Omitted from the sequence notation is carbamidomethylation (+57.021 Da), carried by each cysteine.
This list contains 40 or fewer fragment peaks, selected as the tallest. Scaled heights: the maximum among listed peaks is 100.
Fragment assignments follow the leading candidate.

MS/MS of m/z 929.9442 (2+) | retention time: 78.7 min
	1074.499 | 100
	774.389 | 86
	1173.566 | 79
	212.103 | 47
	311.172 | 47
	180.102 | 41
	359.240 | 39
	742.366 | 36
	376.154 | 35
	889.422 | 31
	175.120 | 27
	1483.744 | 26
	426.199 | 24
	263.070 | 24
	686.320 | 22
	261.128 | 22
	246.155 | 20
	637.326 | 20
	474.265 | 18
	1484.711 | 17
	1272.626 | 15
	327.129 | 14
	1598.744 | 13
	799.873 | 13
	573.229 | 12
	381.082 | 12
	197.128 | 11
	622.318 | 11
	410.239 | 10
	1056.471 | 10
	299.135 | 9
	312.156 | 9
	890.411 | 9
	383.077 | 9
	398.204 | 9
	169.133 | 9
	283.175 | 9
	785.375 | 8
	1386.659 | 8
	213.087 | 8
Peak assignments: 175.120 is y1, 197.128 is b2-CH4SO, 212.103 is int PN, 213.087 is int DP, 246.155 is y2, 261.128 is b2, 263.070 is int M[Oxidation]D, 311.172 is int PNV, 312.156 is b3-CH4SO, 327.129 is int DPN, 359.240 is y3, 376.154 is b3, 410.239 is int PNVV, 426.199 is int DPNV, 474.265 is y4, 622.318 is b6-CH4SO, 637.326 is y5, 686.320 is b6, 742.366 is y13++, 774.389 is y6, 785.375 is b7, 799.873 is y14++, 889.422 is y7, 1056.471 is y9-H2O, 1074.499 is y9, 1173.566 is y10, 1272.626 is y11, 1386.659 is y12, 1483.744 is y13, 1598.744 is y14
Top hit: IM[Oxidation]DPNVVGQN[Deamidated]HYDIAR (0.98)
Mods: oxidation on M2 and deamidation on N10; Molecular formula: C79H123N23O27S; Calculated monoisotopic mass: 1857.8679 Da; Share of listed intensity explained: 86%; From protein: ATP synthase subunit beta, mitochondrial (atp-2, P46561); Location: 416-431; Neutral mass: 1857.874 Da; Order taken from the database: I1-M2, G8-Q9

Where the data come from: The study covers Caenorhabditis elegans and Homo sapiens. Proteins were subjected to digestion with trypsin. Run on Q Exactive HF, fragmented with HCD.